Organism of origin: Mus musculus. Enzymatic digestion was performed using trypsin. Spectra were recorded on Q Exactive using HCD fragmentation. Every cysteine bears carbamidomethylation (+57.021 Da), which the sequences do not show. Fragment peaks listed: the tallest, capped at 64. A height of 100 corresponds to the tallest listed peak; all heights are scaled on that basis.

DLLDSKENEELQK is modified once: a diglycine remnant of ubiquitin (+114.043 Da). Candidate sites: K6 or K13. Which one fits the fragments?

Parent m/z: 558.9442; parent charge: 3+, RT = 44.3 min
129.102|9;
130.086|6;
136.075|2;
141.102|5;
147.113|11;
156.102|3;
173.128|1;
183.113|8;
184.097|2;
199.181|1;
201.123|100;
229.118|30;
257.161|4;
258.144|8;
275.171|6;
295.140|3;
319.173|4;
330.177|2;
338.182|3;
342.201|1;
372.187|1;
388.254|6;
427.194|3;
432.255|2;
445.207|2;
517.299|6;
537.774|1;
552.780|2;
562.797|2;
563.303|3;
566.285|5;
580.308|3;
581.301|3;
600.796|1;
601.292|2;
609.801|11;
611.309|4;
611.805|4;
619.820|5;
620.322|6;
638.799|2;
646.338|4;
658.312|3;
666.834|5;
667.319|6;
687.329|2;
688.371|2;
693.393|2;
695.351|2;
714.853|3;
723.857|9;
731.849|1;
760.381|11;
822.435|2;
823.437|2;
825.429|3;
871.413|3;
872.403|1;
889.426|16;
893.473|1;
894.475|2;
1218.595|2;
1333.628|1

Localization to K6 is in line with y1 at 147.113, y2 at 275.171 and y7 at 889.426; localization to K13 is not. It is on K6, making the peptide DLLDSK(+114.04)ENEELQK.

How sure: 99%
Matched peaks:
mz,ion
147.113,y1
275.171,y2
388.254,y3
517.299,y4
646.338,y5
760.381,y6
889.426,y7
566.285,y8(2+)
1218.595,y9
609.801,y9(2+)
1333.628,y10
667.319,y10(2+)
723.857,y11(2+)
229.118,b2
342.201,b3
129.102,y1-H2O
130.086,y1-NH3
257.161,y2-H2O
258.144,y2-NH3
871.413,y7-H2O
872.403,y7-NH3
600.796,y9-H2O(2+)
601.292,y9-NH3(2+)
658.312,y10-H2O(2+)
714.853,y11-H2O(2+)
201.123,a2
330.177,int. SK(+114.04)
372.187,int. K(+114.04)E